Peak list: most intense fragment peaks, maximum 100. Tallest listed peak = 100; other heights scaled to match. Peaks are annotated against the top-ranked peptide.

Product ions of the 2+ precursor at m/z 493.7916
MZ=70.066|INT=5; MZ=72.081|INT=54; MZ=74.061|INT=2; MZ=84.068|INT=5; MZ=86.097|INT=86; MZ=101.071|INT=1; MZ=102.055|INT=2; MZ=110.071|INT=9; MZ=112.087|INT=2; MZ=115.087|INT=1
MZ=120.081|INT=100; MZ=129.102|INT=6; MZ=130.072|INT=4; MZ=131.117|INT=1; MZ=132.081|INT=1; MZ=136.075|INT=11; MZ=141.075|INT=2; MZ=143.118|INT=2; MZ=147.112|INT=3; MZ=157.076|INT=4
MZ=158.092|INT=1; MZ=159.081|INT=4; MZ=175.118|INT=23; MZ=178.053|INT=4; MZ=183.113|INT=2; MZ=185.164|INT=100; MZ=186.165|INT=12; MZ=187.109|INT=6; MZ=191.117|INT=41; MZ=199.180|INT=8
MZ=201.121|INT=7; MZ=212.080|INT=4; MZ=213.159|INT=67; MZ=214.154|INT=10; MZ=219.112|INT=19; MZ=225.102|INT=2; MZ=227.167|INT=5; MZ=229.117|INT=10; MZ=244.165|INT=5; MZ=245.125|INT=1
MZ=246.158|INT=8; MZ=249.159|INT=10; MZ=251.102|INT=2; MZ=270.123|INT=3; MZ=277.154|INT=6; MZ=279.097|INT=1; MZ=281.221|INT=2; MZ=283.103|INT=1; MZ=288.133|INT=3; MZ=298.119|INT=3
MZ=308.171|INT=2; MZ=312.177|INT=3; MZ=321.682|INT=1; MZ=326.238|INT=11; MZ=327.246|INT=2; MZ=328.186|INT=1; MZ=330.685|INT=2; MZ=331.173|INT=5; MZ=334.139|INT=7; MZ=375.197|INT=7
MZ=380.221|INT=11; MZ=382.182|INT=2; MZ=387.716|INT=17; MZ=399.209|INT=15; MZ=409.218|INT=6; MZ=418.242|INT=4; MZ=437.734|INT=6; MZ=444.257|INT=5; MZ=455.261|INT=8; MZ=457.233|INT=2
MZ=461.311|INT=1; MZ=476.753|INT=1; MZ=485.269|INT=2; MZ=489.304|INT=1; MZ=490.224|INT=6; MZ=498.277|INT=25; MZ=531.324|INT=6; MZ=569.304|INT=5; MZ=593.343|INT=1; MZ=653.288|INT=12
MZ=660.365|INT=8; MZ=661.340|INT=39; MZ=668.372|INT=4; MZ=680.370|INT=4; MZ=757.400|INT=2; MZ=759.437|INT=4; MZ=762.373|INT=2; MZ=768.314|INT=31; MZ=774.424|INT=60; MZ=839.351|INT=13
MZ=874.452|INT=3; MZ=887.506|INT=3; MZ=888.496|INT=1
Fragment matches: 175.12 -> y1+; 312.18 -> y2+; 399.21 -> y3+; 498.28 -> y4+; 661.34 -> y5+; 331.17 -> y5++; 774.42 -> y6+; 387.72 -> y6++; 887.51 -> y7+; 444.26 -> y7++; 213.16 -> b2+; 489.30 -> b4+; 158.09 -> y1-NH3+; 382.18 -> y3-NH3+; 757.40 -> y6-NH3+; 185.16 -> a2+; 461.31 -> a4+; 187.11 -> internal VS; 249.16 -> internal LY-CO; 277.15 -> internal LY; 72.08 -> imm V; 86.10 -> imm L/I; 110.07 -> imm H; 112.09 -> imm R-NH3; 136.08 -> imm Y; 186.17 -> a2+ M+1
Possible peptides:
#1 VILYVSHR [99%]
Monoisotopic mass: 985.5709 Da
Precursor error: -2.3 ppm
Cleavages seen: 7 of 7
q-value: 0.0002
Source protein: Arabinose import ATP-binding protein AraG (araG, P0AAF5)
Stretches of unproven order: none

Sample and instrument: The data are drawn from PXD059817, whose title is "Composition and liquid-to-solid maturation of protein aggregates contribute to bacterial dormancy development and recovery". Organism of origin: Escherichia coli. Sample conditions: material: cells; extract: insoluble protein aggregates (detergent-washed pellet). Digestion enzyme: trypsin. The measurements were made on Q Exactive HF.